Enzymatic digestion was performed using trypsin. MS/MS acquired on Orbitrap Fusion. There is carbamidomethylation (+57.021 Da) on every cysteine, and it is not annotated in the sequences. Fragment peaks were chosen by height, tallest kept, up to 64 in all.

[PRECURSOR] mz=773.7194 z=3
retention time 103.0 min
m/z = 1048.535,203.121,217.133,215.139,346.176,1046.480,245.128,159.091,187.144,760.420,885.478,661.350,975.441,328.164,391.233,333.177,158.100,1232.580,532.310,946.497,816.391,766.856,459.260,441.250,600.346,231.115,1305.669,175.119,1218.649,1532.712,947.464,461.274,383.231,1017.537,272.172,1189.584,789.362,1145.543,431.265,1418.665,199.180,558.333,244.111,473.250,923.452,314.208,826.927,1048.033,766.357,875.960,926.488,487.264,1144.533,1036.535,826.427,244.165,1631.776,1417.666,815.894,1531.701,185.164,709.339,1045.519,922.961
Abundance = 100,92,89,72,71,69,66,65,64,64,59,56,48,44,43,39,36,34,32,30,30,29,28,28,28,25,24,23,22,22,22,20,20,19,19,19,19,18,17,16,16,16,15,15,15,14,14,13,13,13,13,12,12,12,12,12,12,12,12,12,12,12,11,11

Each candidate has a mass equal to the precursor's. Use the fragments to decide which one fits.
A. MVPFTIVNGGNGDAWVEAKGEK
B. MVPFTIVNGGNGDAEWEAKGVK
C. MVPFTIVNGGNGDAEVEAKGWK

It's A: MVPFTIVNGGNGDAWVEAKGEK. Count of matched b and y ions: 16 for A, 11 for B and 11 for C.

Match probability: 99%
Fragment annotation: [(333.177, "y3"), (461.274, "y4"), (532.310, "y5"), (661.350, "y6"), (760.420, "y7"), (946.497, "y8"), (1017.537, "y9"), (1189.584, "y11"), (1417.666, "y14"), (709.339, "y14^2+"), (1531.701, "y15"), (766.357, "y15^2+"), (815.894, "y16^2+"), (922.961, "y18^2+"), (231.115, "b2"), (328.164, "b3"), (203.121, "a2"), (314.208, "internal-TIV"), (346.176, "internal-PFT"), (459.260, "internal-PFTI"), (159.091, "immonium W"), (1418.665, "y14 isotope"), (1532.712, "y15 isotope")]